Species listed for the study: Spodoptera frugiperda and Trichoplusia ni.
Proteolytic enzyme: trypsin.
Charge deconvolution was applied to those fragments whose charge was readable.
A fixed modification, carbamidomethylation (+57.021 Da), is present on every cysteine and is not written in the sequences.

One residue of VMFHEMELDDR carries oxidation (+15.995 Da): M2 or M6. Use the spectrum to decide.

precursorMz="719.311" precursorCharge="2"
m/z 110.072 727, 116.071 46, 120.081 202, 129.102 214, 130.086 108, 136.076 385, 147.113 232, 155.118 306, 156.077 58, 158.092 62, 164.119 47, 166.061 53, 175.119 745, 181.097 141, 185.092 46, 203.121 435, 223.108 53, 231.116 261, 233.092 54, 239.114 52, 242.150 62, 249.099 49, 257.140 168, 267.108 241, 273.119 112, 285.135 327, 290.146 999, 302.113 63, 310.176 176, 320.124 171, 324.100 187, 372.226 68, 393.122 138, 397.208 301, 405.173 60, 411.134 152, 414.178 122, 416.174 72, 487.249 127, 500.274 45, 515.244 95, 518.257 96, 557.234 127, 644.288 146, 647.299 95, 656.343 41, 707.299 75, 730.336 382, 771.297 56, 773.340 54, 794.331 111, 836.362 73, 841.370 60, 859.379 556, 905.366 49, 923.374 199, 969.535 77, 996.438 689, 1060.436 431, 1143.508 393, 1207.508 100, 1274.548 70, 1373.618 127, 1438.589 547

M6 is the modified position, so the peptide reads VMFHEM[Oxidation]ELDDR. Placement on M6 fits b2 at 231.116, y7 at 923.374 and y8 at 1060.436; placement on M2 does not.

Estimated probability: 0.99
Annotated peaks: 290.146 y2, 175.119 y1, 110.072 imm. H, 996.438 y8-CH4SO, 859.379 y7-CH4SO, 203.121 a2, 1060.436 y8, 1143.508 y9-CH4SO, 730.336 y6-CH4SO, 231.116 b2, 120.081 imm. F, 923.374 y7, 644.288 b5, 487.249 a4, 414.178 int FHE, 273.119 y2-NH3, 794.331 y6, 1207.508 y9, 518.257 y4, 515.244 b4, 647.299 y5, 416.174 int MFH, 1274.548 y10-CH4SO, 158.092 y1-NH3, 405.173 y3, 905.366 y7-H2O